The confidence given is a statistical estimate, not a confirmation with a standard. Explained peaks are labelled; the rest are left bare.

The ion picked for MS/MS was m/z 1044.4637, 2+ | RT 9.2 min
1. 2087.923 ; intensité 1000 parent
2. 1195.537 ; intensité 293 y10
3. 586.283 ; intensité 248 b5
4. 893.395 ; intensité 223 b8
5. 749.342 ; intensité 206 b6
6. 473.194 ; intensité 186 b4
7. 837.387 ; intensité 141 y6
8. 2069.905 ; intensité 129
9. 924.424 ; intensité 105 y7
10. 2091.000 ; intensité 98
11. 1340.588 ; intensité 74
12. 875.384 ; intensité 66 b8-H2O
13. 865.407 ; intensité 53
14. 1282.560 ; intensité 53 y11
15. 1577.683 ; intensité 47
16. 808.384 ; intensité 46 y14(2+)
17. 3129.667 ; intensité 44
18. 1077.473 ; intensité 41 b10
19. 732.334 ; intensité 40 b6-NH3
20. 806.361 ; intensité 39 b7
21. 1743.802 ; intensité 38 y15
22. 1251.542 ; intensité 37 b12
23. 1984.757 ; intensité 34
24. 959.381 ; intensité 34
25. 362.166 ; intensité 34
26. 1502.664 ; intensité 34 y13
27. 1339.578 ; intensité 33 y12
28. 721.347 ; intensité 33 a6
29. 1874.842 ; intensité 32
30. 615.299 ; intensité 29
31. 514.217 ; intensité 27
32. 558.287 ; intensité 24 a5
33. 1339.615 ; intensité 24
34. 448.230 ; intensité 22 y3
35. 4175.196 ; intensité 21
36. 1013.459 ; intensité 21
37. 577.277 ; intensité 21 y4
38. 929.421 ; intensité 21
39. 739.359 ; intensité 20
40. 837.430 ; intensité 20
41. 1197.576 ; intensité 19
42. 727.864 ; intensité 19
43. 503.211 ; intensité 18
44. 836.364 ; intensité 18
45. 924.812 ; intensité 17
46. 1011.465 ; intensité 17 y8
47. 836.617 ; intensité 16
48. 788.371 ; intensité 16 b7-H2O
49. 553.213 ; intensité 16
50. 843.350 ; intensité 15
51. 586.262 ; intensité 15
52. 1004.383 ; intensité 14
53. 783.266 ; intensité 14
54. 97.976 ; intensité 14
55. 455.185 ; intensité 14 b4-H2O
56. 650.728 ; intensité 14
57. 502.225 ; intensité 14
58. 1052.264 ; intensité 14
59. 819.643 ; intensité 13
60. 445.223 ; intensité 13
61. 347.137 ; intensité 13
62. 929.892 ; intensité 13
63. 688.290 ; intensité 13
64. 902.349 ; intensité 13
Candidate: (+57.02)-ASEQIYGSPSSSPYEC(+57.02)LR
Match confidence: leaning, 75%
Precursor neutral mass: 2086.913 Da

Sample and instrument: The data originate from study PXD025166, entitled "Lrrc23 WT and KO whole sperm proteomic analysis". The sample was sourced from Mus musculus. Proteins were proteolysed with trypsin. MS instrument: timsTOF Pro.